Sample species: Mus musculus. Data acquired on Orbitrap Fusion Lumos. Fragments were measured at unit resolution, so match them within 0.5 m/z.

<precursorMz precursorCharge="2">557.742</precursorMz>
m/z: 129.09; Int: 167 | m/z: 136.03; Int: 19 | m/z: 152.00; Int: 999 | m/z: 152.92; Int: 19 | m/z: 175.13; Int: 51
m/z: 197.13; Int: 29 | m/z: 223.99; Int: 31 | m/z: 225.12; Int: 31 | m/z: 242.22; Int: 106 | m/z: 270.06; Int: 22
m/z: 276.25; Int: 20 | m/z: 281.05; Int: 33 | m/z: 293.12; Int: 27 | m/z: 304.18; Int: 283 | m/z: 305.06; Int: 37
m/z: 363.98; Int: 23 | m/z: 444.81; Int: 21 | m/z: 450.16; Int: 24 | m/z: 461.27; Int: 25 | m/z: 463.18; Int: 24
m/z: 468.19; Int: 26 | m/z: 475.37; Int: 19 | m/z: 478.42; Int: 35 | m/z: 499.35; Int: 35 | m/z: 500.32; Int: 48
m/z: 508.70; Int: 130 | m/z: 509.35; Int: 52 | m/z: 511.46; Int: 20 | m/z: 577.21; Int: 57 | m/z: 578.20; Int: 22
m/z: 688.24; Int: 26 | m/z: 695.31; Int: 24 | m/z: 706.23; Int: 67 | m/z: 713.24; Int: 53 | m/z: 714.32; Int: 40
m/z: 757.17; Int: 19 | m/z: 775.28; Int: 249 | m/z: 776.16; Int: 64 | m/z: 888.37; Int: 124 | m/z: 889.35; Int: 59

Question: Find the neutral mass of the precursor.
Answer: A neutral mass of 1113.469 Da follows from (m/z − 1.00728) × 2.

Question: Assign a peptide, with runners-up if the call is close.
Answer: KLS[+79.9663]EASDER (confidence 0.99)

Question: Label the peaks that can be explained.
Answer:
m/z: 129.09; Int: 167 [?] | m/z: 136.03; Int: 19 [?] | m/z: 152.00; Int: 999 [?] | m/z: 152.92; Int: 19 [?] | m/z: 175.13; Int: 51 [y1]
m/z: 197.13; Int: 29 [?] | m/z: 223.99; Int: 31 [?] | m/z: 225.12; Int: 31 [b2-NH3] | m/z: 242.22; Int: 106 [b2] | m/z: 270.06; Int: 22 [?]
m/z: 276.25; Int: 20 [?] | m/z: 281.05; Int: 33 [?] | m/z: 293.12; Int: 27 [?] | m/z: 304.18; Int: 283 [y2] | m/z: 305.06; Int: 37 [?]
m/z: 363.98; Int: 23 [?] | m/z: 444.81; Int: 21 [y8-H3PO4²⁺] | m/z: 450.16; Int: 24 [?] | m/z: 461.27; Int: 25 [?] | m/z: 463.18; Int: 24 [?]
m/z: 468.19; Int: 26 [?] | m/z: 475.37; Int: 19 [?] | m/z: 478.42; Int: 35 [?] | m/z: 499.35; Int: 35 [?] | m/z: 500.32; Int: 48 [?]
m/z: 508.70; Int: 130 [prec-H3PO4²⁺] | m/z: 509.35; Int: 52 [?] | m/z: 511.46; Int: 20 [?] | m/z: 577.21; Int: 57 [y5] | m/z: 578.20; Int: 22 [y5 M+1]
m/z: 688.24; Int: 26 [y6-H2O] | m/z: 695.31; Int: 24 [?] | m/z: 706.23; Int: 67 [y6] | m/z: 713.24; Int: 53 [b7-H3PO4] | m/z: 714.32; Int: 40 [?]
m/z: 757.17; Int: 19 [?] | m/z: 775.28; Int: 249 [y7-H3PO4] | m/z: 776.16; Int: 64 [y7-H3PO4 M+1] | m/z: 888.37; Int: 124 [y8-H3PO4] | m/z: 889.35; Int: 59 [y8-H3PO4 M+1]